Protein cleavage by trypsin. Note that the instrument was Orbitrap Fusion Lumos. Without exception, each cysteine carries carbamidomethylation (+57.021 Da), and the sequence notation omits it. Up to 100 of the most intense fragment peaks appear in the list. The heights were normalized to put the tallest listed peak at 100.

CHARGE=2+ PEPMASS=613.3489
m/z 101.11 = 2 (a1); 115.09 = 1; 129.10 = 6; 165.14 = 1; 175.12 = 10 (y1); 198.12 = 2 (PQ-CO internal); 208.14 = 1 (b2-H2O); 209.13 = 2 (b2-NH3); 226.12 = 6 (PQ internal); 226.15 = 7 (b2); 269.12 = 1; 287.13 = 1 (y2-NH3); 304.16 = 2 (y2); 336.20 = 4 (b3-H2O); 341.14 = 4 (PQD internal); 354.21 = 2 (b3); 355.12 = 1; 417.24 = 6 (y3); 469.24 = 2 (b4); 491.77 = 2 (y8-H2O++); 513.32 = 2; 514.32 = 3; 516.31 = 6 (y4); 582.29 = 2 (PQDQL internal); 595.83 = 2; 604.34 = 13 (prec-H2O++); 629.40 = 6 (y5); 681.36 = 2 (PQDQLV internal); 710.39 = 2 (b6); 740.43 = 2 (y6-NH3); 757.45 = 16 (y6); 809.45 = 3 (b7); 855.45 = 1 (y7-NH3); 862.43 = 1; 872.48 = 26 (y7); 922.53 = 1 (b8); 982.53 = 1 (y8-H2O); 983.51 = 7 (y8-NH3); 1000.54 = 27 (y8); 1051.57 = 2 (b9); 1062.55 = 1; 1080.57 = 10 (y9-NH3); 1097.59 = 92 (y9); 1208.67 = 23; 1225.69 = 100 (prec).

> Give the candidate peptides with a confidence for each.
KPQDQLVIER
Certainty: near certain

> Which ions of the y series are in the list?
y1, y2, y3, y4, y5, y6, y7, y8 and y9.

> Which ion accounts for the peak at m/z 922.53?
m/z 922.53, ion b8, the first 8 residues (KPQDQLVI), charge 1+.

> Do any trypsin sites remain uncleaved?
None were missed.